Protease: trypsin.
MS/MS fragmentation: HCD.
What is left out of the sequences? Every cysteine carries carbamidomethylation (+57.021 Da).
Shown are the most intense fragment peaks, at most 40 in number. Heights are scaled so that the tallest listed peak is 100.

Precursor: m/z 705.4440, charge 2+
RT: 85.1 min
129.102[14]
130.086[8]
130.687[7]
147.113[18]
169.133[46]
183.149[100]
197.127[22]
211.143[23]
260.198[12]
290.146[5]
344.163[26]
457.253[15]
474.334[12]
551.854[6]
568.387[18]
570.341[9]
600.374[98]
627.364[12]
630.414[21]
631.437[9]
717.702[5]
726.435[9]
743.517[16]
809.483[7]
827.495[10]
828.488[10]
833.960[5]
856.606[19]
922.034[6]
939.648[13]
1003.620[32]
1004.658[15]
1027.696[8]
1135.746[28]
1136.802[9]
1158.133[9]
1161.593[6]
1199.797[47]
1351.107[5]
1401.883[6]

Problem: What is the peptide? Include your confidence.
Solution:
  PIPVM(ox)LLGVTLLK (confident)

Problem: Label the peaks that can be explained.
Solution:
147.113 y1
260.198 y2
474.334 y4
630.414 y6
743.517 y7
1003.620 y9
551.854 y10++
600.374 y11++
211.143 b2
129.102 y1-H2O
130.086 y1-NH3
1135.746 y11-CH4SO
183.149 a2
169.133 PV-CO internal
197.127 PV internal
344.163 PVM(ox) internal